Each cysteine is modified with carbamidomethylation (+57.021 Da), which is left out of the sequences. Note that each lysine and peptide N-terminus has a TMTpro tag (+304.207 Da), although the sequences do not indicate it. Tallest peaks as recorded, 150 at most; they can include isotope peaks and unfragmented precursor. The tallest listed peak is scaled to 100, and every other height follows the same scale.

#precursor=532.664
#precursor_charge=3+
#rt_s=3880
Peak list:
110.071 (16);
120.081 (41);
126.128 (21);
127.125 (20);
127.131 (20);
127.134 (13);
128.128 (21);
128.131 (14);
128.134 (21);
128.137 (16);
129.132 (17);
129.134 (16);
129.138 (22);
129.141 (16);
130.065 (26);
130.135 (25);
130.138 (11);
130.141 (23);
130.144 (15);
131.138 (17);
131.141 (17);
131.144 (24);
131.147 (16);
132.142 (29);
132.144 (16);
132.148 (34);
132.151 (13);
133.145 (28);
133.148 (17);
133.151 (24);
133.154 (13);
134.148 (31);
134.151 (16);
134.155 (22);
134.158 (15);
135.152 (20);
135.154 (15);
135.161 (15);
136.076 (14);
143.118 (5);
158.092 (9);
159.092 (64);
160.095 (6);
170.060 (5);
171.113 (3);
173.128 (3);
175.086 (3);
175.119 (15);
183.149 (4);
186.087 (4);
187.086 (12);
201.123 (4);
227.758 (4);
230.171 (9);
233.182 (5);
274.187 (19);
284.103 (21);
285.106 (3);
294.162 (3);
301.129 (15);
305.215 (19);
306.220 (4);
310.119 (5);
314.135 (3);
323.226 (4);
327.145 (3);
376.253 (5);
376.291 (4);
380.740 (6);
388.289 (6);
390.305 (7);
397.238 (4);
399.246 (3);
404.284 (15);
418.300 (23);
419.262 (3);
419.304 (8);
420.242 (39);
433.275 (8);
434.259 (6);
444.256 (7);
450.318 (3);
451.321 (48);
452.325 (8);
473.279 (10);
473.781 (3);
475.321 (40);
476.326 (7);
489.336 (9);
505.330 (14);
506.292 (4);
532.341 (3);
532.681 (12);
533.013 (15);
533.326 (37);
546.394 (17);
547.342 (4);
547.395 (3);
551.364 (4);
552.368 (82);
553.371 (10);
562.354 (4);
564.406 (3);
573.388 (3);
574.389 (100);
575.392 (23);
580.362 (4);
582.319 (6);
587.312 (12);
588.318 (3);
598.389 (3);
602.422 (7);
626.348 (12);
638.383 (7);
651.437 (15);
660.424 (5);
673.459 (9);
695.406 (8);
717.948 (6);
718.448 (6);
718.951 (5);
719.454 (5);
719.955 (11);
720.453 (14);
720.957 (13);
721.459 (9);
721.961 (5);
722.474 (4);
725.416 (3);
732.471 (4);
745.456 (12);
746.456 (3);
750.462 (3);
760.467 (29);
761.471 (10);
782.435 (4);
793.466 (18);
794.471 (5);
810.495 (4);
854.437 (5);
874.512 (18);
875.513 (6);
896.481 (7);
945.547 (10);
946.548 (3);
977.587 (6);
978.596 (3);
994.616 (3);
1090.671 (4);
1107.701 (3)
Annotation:
| m/z | ion |
|---|---|
| 451.321 | y1 +K |
| 552.368 | y2 +T |
| 651.437 | y3 +V |
| 722.474 | y4 +A |
| 418.300 | b1 +I |
| 475.321 | b2 +G |
| 574.389 | b3 +V |
| 760.467 | b4 +W |
| 874.512 | b5 +N |
| 945.547 | b6 +A |
| 390.305 | a1 |
| 546.394 | a3 |
| 732.471 | a4 |
| 143.118 | int AV-CO |
| 158.092 | int NA-CO |
| 171.113 | int AV |
| 173.128 | int VT-CO |
| 186.087 | int NA |
| 201.123 | int VT |
| 301.129 | int WN |
| 159.092 | W immonium |
| 305.215 | tag ion |
| 126.128 | tag reporter |
| 127.125 | tag reporter |
| 127.131 | tag reporter |
| 127.134 | tag reporter |
| 128.128 | tag reporter |
| 128.131 | tag reporter |
| 128.134 | tag reporter |
| 128.137 | tag reporter |
| 129.132 | tag reporter |
| 129.134 | tag reporter |
| 129.138 | tag reporter |
| 129.141 | tag reporter |
| 130.135 | tag reporter |
| 130.138 | tag reporter |
| 130.141 | tag reporter |
| 130.144 | tag reporter |
| 131.138 | tag reporter |
| 131.141 | tag reporter |
| 131.144 | tag reporter |
| 131.147 | tag reporter |
| 132.142 | tag reporter |
| 132.144 | tag reporter |
| 132.148 | tag reporter |
| 132.151 | tag reporter |
| 133.145 | tag reporter |
| 133.148 | tag reporter |
| 133.151 | tag reporter |
| 133.154 | tag reporter |
| 134.148 | tag reporter |
| 134.151 | tag reporter |
| 134.155 | tag reporter |
| 134.158 | tag reporter |
| 135.152 | tag reporter |
| 135.154 | tag reporter |
| 135.161 | tag reporter |
| 160.095 | W immonium iso1 |
| 306.220 | tag ion iso1 |
| 419.304 | b1 iso1 |
| 452.325 | y1 iso1 |
| 476.326 | b2 iso1 |
| 547.395 | a3 iso1 |
| 553.371 | y2 iso1 |
| 575.392 | b3 iso1 |
| 761.471 | b4 iso1 |
| 875.513 | b5 iso1 |
| 946.548 | b6 iso1 |
Leading candidate: IGVWNAVTK
Confidence: 0.99
Modifications: only the fixed ones
Formula: C62[13C]14H124N14[15N]4O18
Monoisotopic mass: 1594.9692 Da
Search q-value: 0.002
Protein match: SH3KBP1-binding protein 1 (SHKBP1, Q8TBC3)
Protein's organism: Homo sapiens
Precursor neutral mass: 1594.970 Da
Order not shown by the fragments: none

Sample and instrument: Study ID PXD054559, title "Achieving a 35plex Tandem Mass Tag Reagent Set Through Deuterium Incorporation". Sample source (organism): Homo sapiens. Sample conditions: material: cells. Digestion was done with trypsin. How were the ions fragmented? By HCD.